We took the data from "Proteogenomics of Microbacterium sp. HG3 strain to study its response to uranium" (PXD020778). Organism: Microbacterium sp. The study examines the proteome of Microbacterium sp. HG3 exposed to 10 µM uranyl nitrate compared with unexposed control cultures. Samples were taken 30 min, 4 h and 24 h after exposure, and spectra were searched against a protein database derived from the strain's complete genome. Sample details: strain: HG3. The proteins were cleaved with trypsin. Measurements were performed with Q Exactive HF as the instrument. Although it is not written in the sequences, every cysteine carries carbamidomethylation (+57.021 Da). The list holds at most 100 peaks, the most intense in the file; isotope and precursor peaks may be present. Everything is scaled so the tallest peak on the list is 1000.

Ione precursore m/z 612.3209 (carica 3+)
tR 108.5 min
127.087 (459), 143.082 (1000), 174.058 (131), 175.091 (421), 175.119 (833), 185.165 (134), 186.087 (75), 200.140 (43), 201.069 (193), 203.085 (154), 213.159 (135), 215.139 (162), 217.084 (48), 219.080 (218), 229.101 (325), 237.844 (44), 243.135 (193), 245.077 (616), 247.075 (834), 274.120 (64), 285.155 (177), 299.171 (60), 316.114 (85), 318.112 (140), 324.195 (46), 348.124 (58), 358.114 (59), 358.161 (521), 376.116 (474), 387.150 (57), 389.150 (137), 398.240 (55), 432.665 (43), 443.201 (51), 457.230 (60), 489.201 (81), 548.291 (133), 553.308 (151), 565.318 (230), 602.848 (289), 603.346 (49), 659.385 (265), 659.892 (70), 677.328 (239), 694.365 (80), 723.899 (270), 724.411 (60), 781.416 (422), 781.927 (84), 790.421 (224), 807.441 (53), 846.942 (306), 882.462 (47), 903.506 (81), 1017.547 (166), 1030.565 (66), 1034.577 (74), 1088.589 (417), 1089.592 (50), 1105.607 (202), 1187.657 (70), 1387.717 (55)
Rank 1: AAMDELVANLIEAYRR
P(correct): 99%
Chemical formula: C79H131N23O25S | Bonds covered: 12 of 15
Matched peaks:
mz,ion
143.082,b2
175.091,int AM-28
175.119,y1
185.165,int LV-28
186.087,int AN
203.085,int AM
213.159,int LV
215.139,int EL-28
217.084,int DE-28
219.080,int MD-28
243.135,int EL
245.077,int DE
247.075,int MD
274.120,b3
285.155,int VAN
299.171,int ANL
318.112,int AMD
358.161,int DEL
376.116,int MDE
389.150,b4
398.240,int LVAN
457.230,int DELV
489.201,int MDEL
548.291,y4-17
553.308,y9(2+)
565.318,y4
602.848,y10(2+)
603.346,y10(2+)+i
659.385,y11(2+)
659.892,y11(2+)+i
677.328,y5-17
694.365,y5
723.899,y12(2+)
781.416,y13(2+)
790.421,y6-17
807.441,y6
846.942,y14(2+)
882.462,y15(2+)
903.506,y7-17
1017.547,y8-17
1034.577,y8
1088.589,y9-17
1089.592,y9-17+i
1105.607,y9
1187.657,y10-17